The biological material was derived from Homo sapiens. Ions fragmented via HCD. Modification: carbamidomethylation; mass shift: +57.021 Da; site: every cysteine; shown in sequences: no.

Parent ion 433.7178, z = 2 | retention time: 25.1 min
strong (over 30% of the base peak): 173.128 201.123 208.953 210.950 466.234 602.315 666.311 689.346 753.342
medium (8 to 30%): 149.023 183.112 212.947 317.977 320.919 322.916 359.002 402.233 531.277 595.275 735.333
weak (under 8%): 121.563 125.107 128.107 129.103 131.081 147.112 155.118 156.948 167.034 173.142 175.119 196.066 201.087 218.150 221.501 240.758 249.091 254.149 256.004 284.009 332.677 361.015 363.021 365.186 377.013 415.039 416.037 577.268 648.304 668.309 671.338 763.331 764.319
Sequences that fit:
1. LSAETM[Oxidation]AK | very strong
Modified residues: oxidation on M6; Chemical formula: C35H63N9O14S; Matched intensity: 61%; Observed mass: 865.421 Da
Ions assigned: 147.112 is y(1), 218.150 is y(2), 365.186 is y(3), 466.234 is y(4), 595.275 is y(5), 666.311 is y(6), 753.342 is y(7), 201.123 is b(2), 129.103 is y(1)-H2O, 402.233 is y(4)-CH4SO, 531.277 is y(5)-CH4SO, 577.268 is y(5)-H2O, 602.315 is y(6)-CH4SO, 648.304 is y(6)-H2O, 689.346 is y(7)-CH4SO, 735.333 is y(7)-H2O, 183.112 is b(2)-H2O, 254.149 is b(3)-H2O, 173.128 is a(2), 201.087 is internal AE, 249.091 is internal TM[Oxidation]